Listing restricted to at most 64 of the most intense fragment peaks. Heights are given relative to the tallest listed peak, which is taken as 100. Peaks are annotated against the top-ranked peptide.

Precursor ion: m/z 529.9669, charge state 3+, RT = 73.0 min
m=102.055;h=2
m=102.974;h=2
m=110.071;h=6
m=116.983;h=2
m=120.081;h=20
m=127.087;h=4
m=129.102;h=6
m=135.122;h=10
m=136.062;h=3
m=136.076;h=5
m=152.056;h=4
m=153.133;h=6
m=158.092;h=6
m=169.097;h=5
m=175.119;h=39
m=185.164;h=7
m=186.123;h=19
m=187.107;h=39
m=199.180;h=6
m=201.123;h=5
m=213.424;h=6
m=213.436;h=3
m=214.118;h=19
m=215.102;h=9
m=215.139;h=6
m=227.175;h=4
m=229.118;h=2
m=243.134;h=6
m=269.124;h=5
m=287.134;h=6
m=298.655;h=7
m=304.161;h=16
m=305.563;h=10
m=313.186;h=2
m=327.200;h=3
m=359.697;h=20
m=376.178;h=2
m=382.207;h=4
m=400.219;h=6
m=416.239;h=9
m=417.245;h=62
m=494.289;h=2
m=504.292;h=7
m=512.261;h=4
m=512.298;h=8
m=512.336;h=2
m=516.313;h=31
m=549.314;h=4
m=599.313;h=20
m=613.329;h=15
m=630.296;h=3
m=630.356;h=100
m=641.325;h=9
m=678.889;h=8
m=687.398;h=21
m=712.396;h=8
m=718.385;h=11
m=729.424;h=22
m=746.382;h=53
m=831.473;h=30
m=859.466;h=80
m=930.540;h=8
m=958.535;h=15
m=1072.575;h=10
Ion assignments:
ion	m/z
y1 +R	175.12
y2 +E	304.16
y3 +L	417.25
y4 +V	516.31
y5 +N	630.36
y6 +V	729.42
y11 2+	687.40
b2 +DV	215.10
b5 +IRD	599.31
b6 +F	746.38
b7 +L	859.47
b8 +V	958.54
b9 +N	1072.58
y1-NH3	158.09
y2-NH3	287.13
y3-NH3	400.22
y5-NH3	613.33
y6-NH3	712.40
y11-NH3 2+	678.89
a2	187.11
a6	718.39
a7	831.47
a8	930.54
VN-CO internal	186.12
VN internal	214.12
LE-CO internal	215.14
LE internal	243.13
VNV internal	313.19
LVN internal	327.20
imm. E	102.06
imm. F	120.08
Candidate peptides:
1. DVIRDFLVNVLER, high, 99%
Explained intensity: 79%
Bonds covered: 9 of 12
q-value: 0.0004
From protein: Collagen alpha-3(VI) chain (Col6a3, E9PWQ3)
Organism: Mus musculus
Stretches of unproven order: D1-V2, I3-D5

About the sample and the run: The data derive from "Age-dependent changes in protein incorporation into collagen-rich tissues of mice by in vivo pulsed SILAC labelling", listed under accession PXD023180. Taxonomy: Mus musculus. Conditions of this sample: treatment: pulsed SILAC heavy lysine diet. The protease here was trypsin. Fragmentation | HCD.